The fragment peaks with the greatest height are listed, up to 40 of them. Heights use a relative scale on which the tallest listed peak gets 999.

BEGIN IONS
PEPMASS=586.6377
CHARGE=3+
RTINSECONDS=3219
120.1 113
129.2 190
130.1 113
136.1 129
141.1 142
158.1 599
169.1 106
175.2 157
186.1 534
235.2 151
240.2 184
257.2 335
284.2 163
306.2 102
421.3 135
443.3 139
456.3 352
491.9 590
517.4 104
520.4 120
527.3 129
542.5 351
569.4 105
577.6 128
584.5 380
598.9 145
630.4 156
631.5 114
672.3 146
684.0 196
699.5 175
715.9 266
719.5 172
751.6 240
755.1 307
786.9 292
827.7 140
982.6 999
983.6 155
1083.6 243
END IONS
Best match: NAAASM(+15.99)ITPWDKPAIR
Reliability: 99%
Modified residues: oxidation on M6 | Chemical formula: C77H124N22O23S | Explained intensity: 71% | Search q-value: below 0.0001 | Residues whose order the peaks leave open: N1-A2, P13-I15
Fragment assignments: y1 = 175.2, y4 = 456.3, y5 = 584.5, y6 = 699.5, y7++ = 443.3, y8 = 982.6, y8++ = 491.9, y9 = 1083.6, y9++ = 542.5, y10++ = 598.9, y11++ = 672.3, y12++ = 715.9, y13++ = 751.6, y14++ = 786.9, b2 = 186.1, b3 = 257.2, b3++ = 129.2, b2-NH3 = 169.1, b3-NH3 = 240.2, a2 = 158.1, y8 13C = 983.6

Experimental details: This one is from Salmonella phage SPN3US. Experimental condition: material: cells; medium: M9CA medium with glucose. Digestion: trypsin. Instrument of acquisition: Orbitrap Fusion Lumos. Low-resolution MS/MS; allow 0.5 m/z on fragment masses.